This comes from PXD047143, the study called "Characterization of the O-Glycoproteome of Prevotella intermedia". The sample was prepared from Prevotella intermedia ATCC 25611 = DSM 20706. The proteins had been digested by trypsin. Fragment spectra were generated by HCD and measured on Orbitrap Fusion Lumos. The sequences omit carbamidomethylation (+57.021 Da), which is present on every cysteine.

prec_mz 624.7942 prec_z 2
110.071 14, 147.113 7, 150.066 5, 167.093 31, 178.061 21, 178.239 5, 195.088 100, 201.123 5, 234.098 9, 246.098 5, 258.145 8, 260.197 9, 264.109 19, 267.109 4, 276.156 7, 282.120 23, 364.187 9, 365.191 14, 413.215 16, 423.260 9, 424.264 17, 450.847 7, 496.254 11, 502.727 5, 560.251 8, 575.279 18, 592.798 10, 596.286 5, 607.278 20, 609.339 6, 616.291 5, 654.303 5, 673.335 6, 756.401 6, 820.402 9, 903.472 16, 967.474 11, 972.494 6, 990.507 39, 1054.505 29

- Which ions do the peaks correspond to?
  {"195.088": "b2", "990.507": "y8-CH4SO", "167.093": "a2", "1054.505": "y8", "282.120": "b3", "264.109": "b3-H2O", "903.472": "y7-CH4SO", "413.215": "y3", "110.071": "H immonium", "967.474": "y7", "496.254": "y4-CH4SO", "592.798": "parent-CH4SO++", "820.402": "y6", "560.251": "y4", "258.145": "y2-H2O", "276.156": "y2", "147.113": "y1", "673.335": "y5", "756.401": "y6-CH4SO", "609.339": "y5-CH4SO", "596.286": "y9++", "267.109": "HE internal"}

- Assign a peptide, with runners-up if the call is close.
  1. GHSFFIM(ox)HEK [99%]

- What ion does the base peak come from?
  The ion b2 accounts for m/z 195.088: the first 2 residues (GH), charge 1+.